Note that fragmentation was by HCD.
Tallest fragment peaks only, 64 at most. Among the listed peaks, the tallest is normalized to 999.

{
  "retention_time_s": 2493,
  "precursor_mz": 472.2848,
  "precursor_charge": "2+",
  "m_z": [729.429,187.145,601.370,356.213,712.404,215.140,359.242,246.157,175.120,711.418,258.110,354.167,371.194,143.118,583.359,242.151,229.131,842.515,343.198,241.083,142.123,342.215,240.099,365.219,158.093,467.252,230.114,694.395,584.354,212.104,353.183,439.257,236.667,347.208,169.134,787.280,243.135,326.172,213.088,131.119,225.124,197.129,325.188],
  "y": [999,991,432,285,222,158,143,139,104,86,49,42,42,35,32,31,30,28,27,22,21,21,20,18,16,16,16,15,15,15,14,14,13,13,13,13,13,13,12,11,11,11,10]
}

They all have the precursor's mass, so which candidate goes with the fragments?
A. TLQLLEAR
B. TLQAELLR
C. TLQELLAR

C, TLQELLAR. Totals of matched b and y ions: 8 for A, 7 for B and 10 for C.

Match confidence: 0.99
Fragment annotation: 175.120 y1 | 246.157 y2 | 359.242 y3 | 236.667 y4 2+ | 601.370 y5 | 729.429 y6 | 365.219 y6 2+ | 842.515 y7 | 215.140 b2 | 343.198 b3 | 158.093 y1-NH3 | 229.131 y2-NH3 | 342.215 y3-NH3 | 583.359 y5-H2O | 711.418 y6-H2O | 712.404 y6-NH3 | 356.213 y6-H2O 2+ | 197.129 b2-H2O | 325.188 b3-H2O | 326.172 b3-NH3 | 187.145 a2 | 225.124 internal EL-H2O | 230.114 internal QE-CO | 240.099 internal QE-H2O | 242.151 internal LQ | 243.135 internal EL | 258.110 internal QE | 353.183 internal LQE-H2O | 371.194 internal LQE